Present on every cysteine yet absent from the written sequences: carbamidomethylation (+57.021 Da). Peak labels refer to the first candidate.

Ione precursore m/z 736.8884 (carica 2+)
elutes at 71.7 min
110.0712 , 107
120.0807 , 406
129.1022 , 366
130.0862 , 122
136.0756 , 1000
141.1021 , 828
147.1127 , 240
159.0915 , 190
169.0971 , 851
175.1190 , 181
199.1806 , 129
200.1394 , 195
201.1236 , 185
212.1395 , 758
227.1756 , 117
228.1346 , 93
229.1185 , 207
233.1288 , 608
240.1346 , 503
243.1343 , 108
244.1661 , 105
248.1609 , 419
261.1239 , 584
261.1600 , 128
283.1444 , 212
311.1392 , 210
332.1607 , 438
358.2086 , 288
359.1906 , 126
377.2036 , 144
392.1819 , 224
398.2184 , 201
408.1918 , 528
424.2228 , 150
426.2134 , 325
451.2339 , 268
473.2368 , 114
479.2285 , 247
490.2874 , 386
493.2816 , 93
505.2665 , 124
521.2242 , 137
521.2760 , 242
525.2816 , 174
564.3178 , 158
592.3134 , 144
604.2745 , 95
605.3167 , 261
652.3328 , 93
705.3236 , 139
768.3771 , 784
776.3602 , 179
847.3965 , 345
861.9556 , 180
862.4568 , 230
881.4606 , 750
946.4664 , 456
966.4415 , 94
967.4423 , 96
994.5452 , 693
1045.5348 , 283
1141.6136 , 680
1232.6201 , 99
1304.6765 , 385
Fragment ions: 147.11 y1 +K | 248.16 y2 +T | 377.20 y3 +E | 490.29 y4 +L | 605.32 y5 +D | 768.38 y6 +Y | 881.46 y7 +I | 994.55 y8 +L | 1141.61 y9 +F | 1304.68 y10 +Y | 169.10 b2 +AP | 332.16 b3 +Y | 479.23 b4 +F | 592.31 b5 +L | 129.10 y1-18 | 130.09 y1-17 | 359.19 y3-18 | 141.10 a2 | 451.23 a4 | 564.32 a5 | 199.18 internal LI-28 | 201.12 internal DL-28 | 227.18 internal LI | 229.12 internal DL | 233.13 internal PY-28 | 243.13 internal LE | 261.12 internal PY | 261.16 internal FL | 283.14 internal YF-28 | 311.14 internal YF | 392.18 internal IYD | 408.19 internal PYF | 424.22 internal YFL | 505.27 internal LIYD | 521.22 internal YDLE | 521.28 internal PYFL | 120.08 imm(F) | 136.08 imm(Y)
Best candidate: APYFLIYDLETK [firm, 99%]
Mods: none
Formula: C72H105N13O20
Calculated monoisotopic mass: 1471.7599 Da
Precursor error: +1.6 ppm
Precursor neutral mass: 1471.762 Da
Order not shown by the fragments: A1-P2

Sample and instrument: The protein sample was treated with trypsin for digestion. The instrument was Orbitrap Exploris 480, and the fragmentation method was HCD.